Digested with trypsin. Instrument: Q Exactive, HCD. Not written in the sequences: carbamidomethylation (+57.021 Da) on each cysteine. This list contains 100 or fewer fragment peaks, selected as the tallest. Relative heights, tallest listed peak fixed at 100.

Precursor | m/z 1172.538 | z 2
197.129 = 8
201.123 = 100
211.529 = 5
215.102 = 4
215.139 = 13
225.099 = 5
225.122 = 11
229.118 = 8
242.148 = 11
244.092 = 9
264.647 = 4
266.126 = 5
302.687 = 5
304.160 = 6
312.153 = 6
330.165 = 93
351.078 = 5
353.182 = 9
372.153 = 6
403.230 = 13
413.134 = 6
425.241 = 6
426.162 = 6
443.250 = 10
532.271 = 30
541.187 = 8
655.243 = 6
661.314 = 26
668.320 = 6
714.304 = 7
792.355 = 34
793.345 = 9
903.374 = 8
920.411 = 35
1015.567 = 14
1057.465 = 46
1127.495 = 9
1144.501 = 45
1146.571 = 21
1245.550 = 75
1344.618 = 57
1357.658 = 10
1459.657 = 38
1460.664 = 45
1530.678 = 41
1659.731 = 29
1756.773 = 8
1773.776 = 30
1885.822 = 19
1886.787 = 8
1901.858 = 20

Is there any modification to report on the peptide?
No reportable modification.

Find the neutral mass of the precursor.
It comes to 2343.061 Da, via (m/z − 1.00728) × 2.

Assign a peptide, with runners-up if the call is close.
TVELQNEADVTSHQMEEVER
Estimated probability: 0.99
Other contenders: none

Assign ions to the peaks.
b2 201.123
int(DV) 215.102
int(SH) 225.099
int(VE) 229.118
int(LQ) 242.148
int(NE) 244.092
int(HQ) 266.126
y2 304.160
b3-H2O 312.153
b3 330.165
int(QNE) 372.153
y3 403.230
b4-H2O 425.241
b4 443.250
y4 532.271
y5 661.314
b6-NH3 668.320
y6 792.355
y7-NH3 903.374
y7 920.411
y8 1057.465
y9 1144.501
y10 1245.550
y11 1344.618
y12 1459.657
y12 isotope 1460.664
y13 1530.678
y14 1659.731
y15 1773.776

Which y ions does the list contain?
y2, y3, y4, y5, y6, y7, y8, y9, y10, y11, y12, y13, y14 and y15.

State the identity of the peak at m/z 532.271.
m/z 532.271 is identified as y4, representing the last 4 residues (EVER), charge 1+.

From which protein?
Uncharacterized protein (LMXM_23_0080, E9AW08), residues 101 to 120.